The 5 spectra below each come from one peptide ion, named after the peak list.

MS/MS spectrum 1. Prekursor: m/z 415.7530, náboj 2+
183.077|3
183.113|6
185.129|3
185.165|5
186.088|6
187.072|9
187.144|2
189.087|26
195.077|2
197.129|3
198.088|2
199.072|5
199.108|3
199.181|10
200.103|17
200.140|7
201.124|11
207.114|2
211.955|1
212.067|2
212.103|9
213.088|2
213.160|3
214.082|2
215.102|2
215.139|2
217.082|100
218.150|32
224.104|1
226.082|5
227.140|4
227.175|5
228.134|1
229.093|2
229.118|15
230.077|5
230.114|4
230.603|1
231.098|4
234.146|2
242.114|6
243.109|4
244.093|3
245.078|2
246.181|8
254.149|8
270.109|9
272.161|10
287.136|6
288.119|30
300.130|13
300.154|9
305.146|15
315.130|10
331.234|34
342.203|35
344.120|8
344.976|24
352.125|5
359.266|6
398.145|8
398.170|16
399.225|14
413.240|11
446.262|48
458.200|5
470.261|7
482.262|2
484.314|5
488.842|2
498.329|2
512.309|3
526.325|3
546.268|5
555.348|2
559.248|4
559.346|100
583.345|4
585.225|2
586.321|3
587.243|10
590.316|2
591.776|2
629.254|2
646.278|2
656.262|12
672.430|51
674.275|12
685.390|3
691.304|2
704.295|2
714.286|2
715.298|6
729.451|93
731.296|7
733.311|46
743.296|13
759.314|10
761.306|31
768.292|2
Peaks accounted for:
* 559.346 = y(5)
* 729.451 = y(7)
* 672.430 = y(6)
* 446.262 = y(4)
* 342.203 = int. LLD
* 331.234 = y(3)
* 218.150 = y(2)
* 399.225 = int. GLLD
* 413.240 = int. LDLA
* 201.124 = y(2)-NH3
* 272.161 = b(3)
* 300.154 = int. DLA
* 254.149 = b(3)-H2O
* 200.140 = y(2)-H2O
* 482.262 = b(5)-H2O
Candidate: TGLLDLAK (confidence 95%)
Modified residues: none; Calculated monoisotopic mass: 829.4909 Da; Intensity explained: 41%

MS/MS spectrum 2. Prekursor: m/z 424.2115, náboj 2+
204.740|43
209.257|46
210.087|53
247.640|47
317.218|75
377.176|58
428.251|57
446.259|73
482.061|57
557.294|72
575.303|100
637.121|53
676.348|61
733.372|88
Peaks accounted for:
* 575.303 = y(5)
* 733.372 = y(7)
* 317.218 = y(3)
* 446.259 = y(4)
* 557.294 = y(5)-H2O
* 676.348 = y(6)
* 428.251 = y(4)-H2O
Candidate: NGTEEGLK (confidence 99%)
Modified residues: none; Calculated monoisotopic mass: 846.4083 Da; Intensity explained: 60%

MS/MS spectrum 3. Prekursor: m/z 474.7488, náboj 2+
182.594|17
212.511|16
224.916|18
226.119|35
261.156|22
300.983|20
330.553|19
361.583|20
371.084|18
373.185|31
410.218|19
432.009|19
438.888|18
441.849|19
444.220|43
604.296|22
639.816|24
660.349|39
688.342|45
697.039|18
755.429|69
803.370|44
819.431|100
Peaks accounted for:
* 688.342 = b(6)
* 444.220 = b(4)
* 660.349 = a(6)
* 373.185 = b(3)
* 261.156 = y(2)
Candidate: RTDAPFNK (confidence 85%) / none of these (confidence 15%)
Modified residues: none; Calculated monoisotopic mass: 947.4825 Da; Intensity explained: 26%

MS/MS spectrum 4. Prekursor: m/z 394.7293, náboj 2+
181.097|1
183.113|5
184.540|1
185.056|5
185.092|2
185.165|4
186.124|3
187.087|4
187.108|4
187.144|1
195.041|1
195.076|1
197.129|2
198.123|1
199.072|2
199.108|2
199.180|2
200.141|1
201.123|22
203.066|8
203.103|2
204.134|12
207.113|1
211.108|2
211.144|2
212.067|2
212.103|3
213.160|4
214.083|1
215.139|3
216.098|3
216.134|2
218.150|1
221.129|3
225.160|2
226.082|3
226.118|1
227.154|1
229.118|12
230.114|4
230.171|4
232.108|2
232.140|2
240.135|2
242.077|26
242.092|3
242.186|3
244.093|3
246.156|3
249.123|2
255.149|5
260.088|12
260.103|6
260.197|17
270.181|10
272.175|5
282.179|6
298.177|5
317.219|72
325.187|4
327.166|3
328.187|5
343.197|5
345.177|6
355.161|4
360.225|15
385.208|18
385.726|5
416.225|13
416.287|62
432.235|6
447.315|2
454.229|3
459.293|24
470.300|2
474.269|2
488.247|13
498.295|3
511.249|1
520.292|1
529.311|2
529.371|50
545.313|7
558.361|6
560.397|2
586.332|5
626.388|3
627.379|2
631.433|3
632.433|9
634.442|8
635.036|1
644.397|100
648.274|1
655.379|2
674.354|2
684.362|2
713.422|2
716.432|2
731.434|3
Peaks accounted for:
* 644.397 = y(6)
* 317.219 = y(3)
* 416.287 = y(4)
* 529.371 = y(5)
* 242.077 = b(3)-H2O
* 201.123 = int. DL-CO
* 385.208 = int. DLVG
* 260.197 = y(2)
* 260.088 = b(3)
* 229.118 = int. DL
* 270.181 = int. LVG
* 203.066 = int. SD
* 185.056 = int. SD-H2O
* 385.726 = precursor-H2O^2+
* 328.187 = int. DLV
* 213.160 = int. LV
* 355.161 = b(4)-H2O
* 185.165 = int. LV-CO
* 242.186 = y(2)-H2O
* 626.388 = y(6)-H2O
* 454.229 = b(5)-H2O
* 731.434 = y(7)
* 713.422 = y(7)-H2O
* 511.249 = b(6)-H2O
Candidate: GSDLVGLK (confidence 95%)
Modified residues: none; Calculated monoisotopic mass: 787.4440 Da; Intensity explained: 62%

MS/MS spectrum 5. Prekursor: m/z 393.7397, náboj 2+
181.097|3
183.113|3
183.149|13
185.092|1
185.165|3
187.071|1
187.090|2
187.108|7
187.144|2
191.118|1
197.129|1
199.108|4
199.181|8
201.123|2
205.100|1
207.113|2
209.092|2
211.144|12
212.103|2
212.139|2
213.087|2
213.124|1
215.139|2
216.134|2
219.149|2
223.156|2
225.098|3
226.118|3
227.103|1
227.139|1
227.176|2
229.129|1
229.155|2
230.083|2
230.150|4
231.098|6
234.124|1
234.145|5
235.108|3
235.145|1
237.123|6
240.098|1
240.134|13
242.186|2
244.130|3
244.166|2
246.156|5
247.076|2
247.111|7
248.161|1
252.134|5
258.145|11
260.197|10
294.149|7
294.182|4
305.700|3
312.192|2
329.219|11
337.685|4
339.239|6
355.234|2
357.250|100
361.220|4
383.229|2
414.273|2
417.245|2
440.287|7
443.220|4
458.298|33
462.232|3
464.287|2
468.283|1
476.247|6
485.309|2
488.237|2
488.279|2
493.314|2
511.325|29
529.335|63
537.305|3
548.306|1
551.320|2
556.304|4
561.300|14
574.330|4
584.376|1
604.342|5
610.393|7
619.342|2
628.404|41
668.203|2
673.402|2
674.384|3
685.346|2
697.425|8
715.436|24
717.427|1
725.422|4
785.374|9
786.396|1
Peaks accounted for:
* 357.250 = y(3)
* 529.335 = y(5)
* 628.404 = y(6)
* 458.298 = y(4)
* 511.325 = y(5)-H2O
* 715.436 = y(7)
* 240.134 = b(3)-H2O
* 183.149 = int. PL-CO
* 211.144 = int. PL
* 258.145 = b(3)
* 260.197 = y(2)
* 697.425 = y(7)-H2O
* 187.108 = int. SV
* 610.393 = y(6)-H2O
* 440.287 = y(4)-H2O
* 339.239 = y(3)-H2O
* 294.182 = int. TPL-H2O
* 199.108 = int. TP
* 230.150 = a(3)
* 181.097 = int. TP-H2O
* 305.700 = y(6)-H2O^2+
* 312.192 = int. TPL
* 383.229 = int. ATPL
* 242.186 = y(2)-H2O
Candidate: ASVATPLK (confidence 95%)
Modified residues: none; Calculated monoisotopic mass: 785.4647 Da; Intensity explained: 64%

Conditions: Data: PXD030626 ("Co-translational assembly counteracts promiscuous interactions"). The sample comes from Saccharomyces cerevisiae. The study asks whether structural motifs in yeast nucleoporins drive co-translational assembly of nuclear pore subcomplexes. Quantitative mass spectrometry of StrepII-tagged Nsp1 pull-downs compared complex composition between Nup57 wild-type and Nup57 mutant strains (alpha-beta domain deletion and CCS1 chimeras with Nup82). The proteins underwent trypsin digestion. The mass spectrometer used for acquisition was Orbitrap Fusion Lumos. The software merged each recognised isotope cluster into one peak at charge 1.